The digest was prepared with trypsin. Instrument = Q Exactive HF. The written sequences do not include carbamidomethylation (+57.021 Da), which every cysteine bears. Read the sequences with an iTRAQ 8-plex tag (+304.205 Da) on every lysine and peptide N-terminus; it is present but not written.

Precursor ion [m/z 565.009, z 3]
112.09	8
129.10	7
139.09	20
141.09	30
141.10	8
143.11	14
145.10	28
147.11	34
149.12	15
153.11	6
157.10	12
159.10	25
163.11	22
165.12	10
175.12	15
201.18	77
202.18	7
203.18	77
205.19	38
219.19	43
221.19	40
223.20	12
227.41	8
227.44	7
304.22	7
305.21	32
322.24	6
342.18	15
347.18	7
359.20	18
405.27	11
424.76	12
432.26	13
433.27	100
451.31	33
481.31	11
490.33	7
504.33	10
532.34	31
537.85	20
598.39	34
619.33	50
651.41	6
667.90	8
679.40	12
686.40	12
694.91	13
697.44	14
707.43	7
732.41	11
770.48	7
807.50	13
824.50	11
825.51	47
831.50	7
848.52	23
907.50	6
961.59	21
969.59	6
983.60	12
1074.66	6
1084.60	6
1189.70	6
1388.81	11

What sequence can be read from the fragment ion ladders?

In neutral form, the 3+ precursor at m/z 565.009 has a mass of 1692.005 Da.

y-ion series, C-terminus onward, starting at 19.018 (water plus a proton):
y1 175.12: +156.10 = R
y3 359.20: +184.08 = a gap (could be P + S, in either order)
y5 848.52: +489.32 = a gap (could be G + K(+304.21), in either order)
y6 961.59: +113.07 = L/I
y7 1074.66: +113.07 = L/I
y8 1189.70: +115.04 = D
Remainder from the last y ion to MH+: 503.31 = a gap (could be A + Q, after taking off the terminal +304.21, in either order)

The b ladder begins at 1.007 (a proton) and is read from the N-terminus:
b1 433.27: +432.26 = Q with the terminal +304.21
b? 619.33: +186.06 = a gap (could be W, or A + D, or E + G, in either order)
b? 732.41: +113.08 = L/I

The complement of y 1189.70 lies 71.05 from b 433.27: A

Sequence with mass gaps: QADLL(489.32 Da)(184.08 Da)R. L stands for leucine or isoleucine, which have the same mass.

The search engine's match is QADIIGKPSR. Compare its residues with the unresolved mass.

489.32 = GK(+304.21) (calculated 489.322)
184.08 = PS (calculated 184.085)
Its calculated mass is 1692.014 Da, and the precursor gives 1692.005.

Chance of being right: 0.99
Peak labels: imm(R-NH3) at 112.09 | y1 at 175.12 | tag ion at 305.21 | y3-NH3 at 342.18 | y3 at 359.20 | a1 at 405.27 | y5++ at 424.76 | b1 at 433.27 | y6++ at 481.31 | y7++ at 537.85 | b3 at 619.33 | b7++ at 667.90 | b8-H2O++ at 707.43 | b4 at 732.41 | y5-NH3 at 831.50 | y5 at 848.52 | y6 at 961.59 | y7 at 1074.66 | y8 at 1189.70